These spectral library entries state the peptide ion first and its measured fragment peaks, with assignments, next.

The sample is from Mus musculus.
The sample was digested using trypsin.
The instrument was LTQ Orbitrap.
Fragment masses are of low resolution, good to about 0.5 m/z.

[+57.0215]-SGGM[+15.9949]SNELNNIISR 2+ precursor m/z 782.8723
765.80, 1000; 1190.63, 628 "b11"; 716.53, 491 "y6"; 375.31, 490 "y3"; 1303.35, 483;
829.58, 417 "y7"; 772.87, 411; 773.89, 346; 602.39, 321 "y5"; 774.60, 320;
751.16, 315; 262.23, 306 "y2"; 1304.49, 272; 736.36, 251 "b7"; 958.56, 243 "y8";
682.64, 236 "y12 2+"; 1286.64, 229 "b12-NH3"; 760.66, 225; 1159.67, 221 "y10"; 1191.53, 216 "b11 iso1";
1043.07, 205; 767.57, 203; 831.97, 193; 936.37, 189; 756.80, 182;
1043.85, 174; 1172.88, 169; 1173.58, 167 "b11-NH3"; 488.42, 160 "y4"; 849.34, 155 "b8";
718.54, 143; 1072.66, 142 "y9"; 737.35, 142 "b7 iso1"; 719.32, 140; 764.23, 135;
1160.63, 135 "y10 iso1"; 763.39, 134; 963.42, 129 "b9"; 769.67, 126; 742.49, 124;
1174.60, 124 "b11-NH3 iso1"; 729.45, 123; 1077.36, 118 "b10"; 717.53, 116 "y6 iso1"; 764.94, 105;
757.61, 102; 761.88, 101; 771.51, 100; 1287.58, 96 "b12-NH3 iso1"; 749.63, 96;
1073.69, 95 "y9 iso1"; 406.18, 94 "b4"; 830.63, 92 "y7 iso1"; 1390.31, 92; 1189.90, 84;
746.55, 82; 1285.74, 81 "b12-H2O"; 752.22, 81; 747.51, 80; 759.55, 80;
710.99, 78 "y13 2+"; 1156.48, 78; 959.45, 76 "y8 iso1"; 748.32, 73
Reliability: high, 90%